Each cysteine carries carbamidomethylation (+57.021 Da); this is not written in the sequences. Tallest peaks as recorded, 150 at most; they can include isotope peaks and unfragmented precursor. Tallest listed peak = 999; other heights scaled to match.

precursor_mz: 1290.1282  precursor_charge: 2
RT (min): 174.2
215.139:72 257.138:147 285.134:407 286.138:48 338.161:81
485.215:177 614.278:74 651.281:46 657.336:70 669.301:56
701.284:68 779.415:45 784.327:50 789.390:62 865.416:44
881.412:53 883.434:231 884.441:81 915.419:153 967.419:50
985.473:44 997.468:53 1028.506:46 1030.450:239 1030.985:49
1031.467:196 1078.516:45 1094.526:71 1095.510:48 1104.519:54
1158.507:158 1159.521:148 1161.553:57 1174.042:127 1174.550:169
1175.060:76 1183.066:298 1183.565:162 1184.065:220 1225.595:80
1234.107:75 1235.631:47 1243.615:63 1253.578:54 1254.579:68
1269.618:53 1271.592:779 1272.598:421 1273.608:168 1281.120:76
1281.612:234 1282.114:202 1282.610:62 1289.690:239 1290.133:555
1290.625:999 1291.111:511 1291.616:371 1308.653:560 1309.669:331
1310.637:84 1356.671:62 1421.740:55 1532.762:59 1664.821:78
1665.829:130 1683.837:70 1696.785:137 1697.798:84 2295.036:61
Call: HFAESETLDQLPLTNPEHFGTPV (0.99)
Mods: none | Calculated monoisotopic mass: 2578.2340 Da | Precursor mass error: +3.0 ppm | Bonds covered: 11 of 22 | Observed mass: 2578.242 Da
Ion assignments: 215.139 y2, 257.138 a2, 285.134 b2, 286.138 b2 13C, 338.161 b3-H2O, 485.215 b4, 657.336 y6, 669.301 int(PEHFGT), 701.284 b6, 784.327 b7-H2O, 865.416 y8-H2O, 883.434 y8, 884.441 y8 13C, 915.419 b8, 997.468 y9, 1030.450 b9, 1095.510 b19-NH3 2+, 1158.507 b10, 1174.042 b21-H2O 2+, 1174.550 b21-H2O 2+ 13C, 1175.060 b21-H2O 2+ 13C2, 1183.066 b21 2+, 1183.565 b21 2+ 13C, 1184.065 b21 2+ 13C2, 1253.578 b11-H2O, 1254.579 b11-NH3, 1271.592 b11, 1272.598 b11 13C, 1273.608 b11 13C2, 1281.120 precursor-H2O 2+, 1281.612 precursor-NH3 2+, 1282.114 precursor-NH3 2+ 13C, 1282.610 precursor-NH3 2+ 13C2, 1308.653 y12, 1421.740 y13, 1532.762 y14-NH3, 1664.821 y15, 1665.829 y15 13C

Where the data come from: The analysed material came from Homo sapiens. Sample conditions: material: peripheral blood mononuclear cell nuclear extract; treatment: none (nuclear proteome); extract: nuclear extract, FASP digest; method: label-free, SAX fractionation; fraction: SAX pH 3. Fragmentation mode: HCD.